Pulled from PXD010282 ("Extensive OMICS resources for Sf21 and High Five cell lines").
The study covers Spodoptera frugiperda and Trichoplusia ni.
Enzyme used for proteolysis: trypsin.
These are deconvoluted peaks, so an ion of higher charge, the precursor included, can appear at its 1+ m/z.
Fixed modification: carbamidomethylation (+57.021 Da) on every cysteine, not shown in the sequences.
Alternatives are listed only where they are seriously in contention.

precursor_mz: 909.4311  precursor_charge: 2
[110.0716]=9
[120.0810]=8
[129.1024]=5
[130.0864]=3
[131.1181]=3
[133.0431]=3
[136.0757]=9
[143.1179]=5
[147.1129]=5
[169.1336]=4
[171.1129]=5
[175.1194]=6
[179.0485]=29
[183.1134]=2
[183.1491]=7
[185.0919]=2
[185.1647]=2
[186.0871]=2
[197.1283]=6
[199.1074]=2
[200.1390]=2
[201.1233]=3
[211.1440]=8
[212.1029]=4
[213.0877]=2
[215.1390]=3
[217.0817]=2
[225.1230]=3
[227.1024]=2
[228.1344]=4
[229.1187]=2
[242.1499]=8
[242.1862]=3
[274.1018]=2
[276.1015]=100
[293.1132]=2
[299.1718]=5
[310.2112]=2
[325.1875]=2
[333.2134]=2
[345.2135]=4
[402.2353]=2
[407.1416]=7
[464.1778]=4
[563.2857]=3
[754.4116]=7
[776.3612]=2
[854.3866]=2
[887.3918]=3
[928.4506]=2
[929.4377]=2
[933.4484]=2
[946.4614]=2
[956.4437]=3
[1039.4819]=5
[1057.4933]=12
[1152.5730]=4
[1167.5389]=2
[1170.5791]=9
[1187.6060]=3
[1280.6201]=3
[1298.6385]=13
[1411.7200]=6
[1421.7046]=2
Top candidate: IQGLYEDHTLQIMPC [almost certain]
Modified residues: only the fixed ones
Mass error: -0.6 ppm
Backbone bonds with an ion: 9 of 14
Measured neutral mass: 1816.848 Da
Specificity: one end was not made by the enzyme
Annotated peaks: Imm-H = 110.0716; Imm-C(cam) = 133.0431; Imm-Y = 136.0757; internal GL-CO = 143.1179; internal GL = 171.1129; y1 = 179.0485; internal QG = 186.0871; internal TL-H2O = 197.1283; internal TL = 215.1390; b2-NH3 = 225.1230; b2 = 242.1499; y2 = 276.1015; internal YE = 293.1132; b3 = 299.1718; y3 = 407.1416; a8 = 928.4506; b8 = 956.4437; b9-H2O = 1039.4819; b9 = 1057.4933; b10-H2O = 1152.5730; b10 = 1170.5791; b11-H2O = 1280.6201; b11 = 1298.6385; b12 = 1411.7200